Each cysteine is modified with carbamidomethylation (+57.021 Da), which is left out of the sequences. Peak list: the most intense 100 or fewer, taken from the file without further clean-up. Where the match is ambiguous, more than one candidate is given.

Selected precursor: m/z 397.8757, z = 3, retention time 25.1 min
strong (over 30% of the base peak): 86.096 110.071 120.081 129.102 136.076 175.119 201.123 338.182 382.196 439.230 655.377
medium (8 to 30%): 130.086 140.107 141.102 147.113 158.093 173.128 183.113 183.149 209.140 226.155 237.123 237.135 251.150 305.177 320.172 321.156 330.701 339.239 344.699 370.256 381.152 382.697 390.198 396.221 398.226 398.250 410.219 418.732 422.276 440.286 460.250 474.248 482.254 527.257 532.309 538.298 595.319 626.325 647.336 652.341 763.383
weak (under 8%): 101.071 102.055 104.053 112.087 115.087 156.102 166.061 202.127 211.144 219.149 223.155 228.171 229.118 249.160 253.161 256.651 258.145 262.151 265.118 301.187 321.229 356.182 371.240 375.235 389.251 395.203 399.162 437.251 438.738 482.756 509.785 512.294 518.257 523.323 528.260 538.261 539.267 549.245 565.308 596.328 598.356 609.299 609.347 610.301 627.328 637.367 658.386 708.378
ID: DLSLHVHGGEK
Est. probability: 99%
Other possibilities: none
Modifications: none
Mass error: +0.7 ppm
Bond coverage: 7 of 10
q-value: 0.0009
Protein: ATP-binding cassette sub-family C member 3 (ABCC3, O15438)
Protein positions: 1308-1318
Protein's organism: Homo sapiens
Precursor neutral mass: 1190.605 Da
What each peak is: imm(L/I) = 86.096; imm(E) = 102.055; imm(H) = 110.071; y1-H2O+ = 129.102; y1-NH3+ = 130.086; y1+ = 147.113; a2+ = 201.123; a2+ isotope = 202.127; b2+ = 229.118; y2-H2O+ = 258.145; internal SLH-H2O = 320.172; internal SLH = 338.182; internal HGGE = 381.152; y7++ = 382.196; y7++ isotope = 382.697; y4+ = 390.198; internal SLHV = 437.251; y8++ = 438.738; y9++ = 482.254; y9++ isotope = 482.756; y5+ = 527.257; y5+ isotope = 528.260; y6-NH3+ = 609.299; y6+ = 626.325; y6+ isotope = 627.328; y7+ = 763.383

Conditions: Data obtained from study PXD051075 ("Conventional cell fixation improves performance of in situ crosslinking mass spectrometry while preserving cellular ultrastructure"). Organisms in this study: Escherichia coli and Homo sapiens. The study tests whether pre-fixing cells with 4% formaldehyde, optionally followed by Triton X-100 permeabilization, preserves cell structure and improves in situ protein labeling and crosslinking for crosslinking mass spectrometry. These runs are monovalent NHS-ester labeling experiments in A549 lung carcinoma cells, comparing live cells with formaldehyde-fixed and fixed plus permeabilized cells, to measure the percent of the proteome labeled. Sample conditions: strain: A549; material: cells; treatment: no fixation; dose: 1 mM labeling reagent; time: 30 min labeling; medium: Ham's F-12K with 10% FBS. Digest: trypsin. Instrument: Orbitrap Eclipse; fragmentation: HCD.